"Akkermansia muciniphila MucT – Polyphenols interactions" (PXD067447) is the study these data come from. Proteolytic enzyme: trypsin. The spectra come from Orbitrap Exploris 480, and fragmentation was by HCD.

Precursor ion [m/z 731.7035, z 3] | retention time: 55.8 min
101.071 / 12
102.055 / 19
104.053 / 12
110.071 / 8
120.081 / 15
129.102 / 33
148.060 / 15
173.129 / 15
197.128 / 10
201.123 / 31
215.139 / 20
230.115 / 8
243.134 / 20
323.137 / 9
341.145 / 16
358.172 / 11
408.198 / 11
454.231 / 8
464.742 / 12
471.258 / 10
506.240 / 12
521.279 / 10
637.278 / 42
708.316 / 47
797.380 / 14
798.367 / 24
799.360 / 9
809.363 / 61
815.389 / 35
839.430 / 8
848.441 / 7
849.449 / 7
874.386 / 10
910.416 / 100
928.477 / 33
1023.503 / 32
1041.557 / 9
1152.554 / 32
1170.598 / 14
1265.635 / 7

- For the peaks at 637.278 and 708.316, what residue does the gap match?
  The residue matching the gap of 71.038 is alanine (A), residue mass 71.037.

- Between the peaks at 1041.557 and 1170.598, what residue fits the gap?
  Observed 129.041, residue mass 129.043, matched to glutamate (E).

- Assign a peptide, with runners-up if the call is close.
  QTQITNELLEITTAMRAME (very high)

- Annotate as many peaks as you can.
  [(101.071, "a1"), (102.055, "imm(E)"), (104.053, "imm(M)"), (148.060, "y1"), (197.128, "internal-IT-H2O"), (215.139, "internal-IT"), (230.115, "b2"), (243.134, "internal-EL"), (341.145, "b3-NH3"), (358.172, "b3"), (454.231, "b4-NH3"), (471.258, "b4"), (506.240, "y4"), (637.278, "y5"), (708.316, "y6"), (797.380, "b7-H2O"), (798.367, "b7-NH3"), (809.363, "y7"), (815.389, "b7"), (910.416, "y8"), (928.477, "b8"), (1023.503, "y9"), (1041.557, "b9"), (1152.554, "y10"), (1170.598, "b10"), (1265.635, "y11")]

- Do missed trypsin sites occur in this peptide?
  Missed cleavage count: 1; located after R16.

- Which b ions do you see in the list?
  b2, b3, b4, b7, b8, b9 and b10.